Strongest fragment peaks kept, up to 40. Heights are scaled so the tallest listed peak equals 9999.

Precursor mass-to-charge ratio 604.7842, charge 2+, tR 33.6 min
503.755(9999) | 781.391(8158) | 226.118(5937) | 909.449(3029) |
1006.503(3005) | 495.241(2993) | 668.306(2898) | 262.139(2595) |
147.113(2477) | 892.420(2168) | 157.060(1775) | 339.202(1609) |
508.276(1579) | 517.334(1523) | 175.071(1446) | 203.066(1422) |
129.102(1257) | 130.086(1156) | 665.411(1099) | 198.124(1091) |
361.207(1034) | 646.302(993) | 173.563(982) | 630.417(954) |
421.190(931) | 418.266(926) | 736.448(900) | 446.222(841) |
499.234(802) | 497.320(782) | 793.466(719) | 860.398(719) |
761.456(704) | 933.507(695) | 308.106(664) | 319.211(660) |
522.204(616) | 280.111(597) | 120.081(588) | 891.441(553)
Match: SDPQLC(cam)FVDK
Posterior probability: 0.99
PTMs: carbamidomethylation on C6; Elemental formula: C52H81N13O18S; Calculated monoisotopic mass: 1207.5543 Da; Share of listed intensity explained: 83%; Cleavages seen: 8 of 9
Peak annotations: y8++ 503.76; y6 781.39; int PQ 226.12; y7 909.45; y8 1006.50; y8-NH3++ 495.24; y5 668.31; y2 262.14; y1 147.11; y7-NH3 892.42; int PQL 339.20; y4 508.28; a2 175.07; b2 203.07; y1-H2O 129.10; y1-NH3 130.09; int PQ-CO 198.12; y3 361.21; int PQLC(cam)F 646.30; int LC(cam)F 421.19; y7-H2O++ 446.22; int PQLC(cam) 499.23; int C(cam)F 308.11; int C(cam)FVD 522.20; int C(cam)F-CO 280.11; immonium F 120.08; y7-H2O 891.44

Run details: Protein digestion was performed with trypsin. The mass spectrometer was Orbitrap Fusion.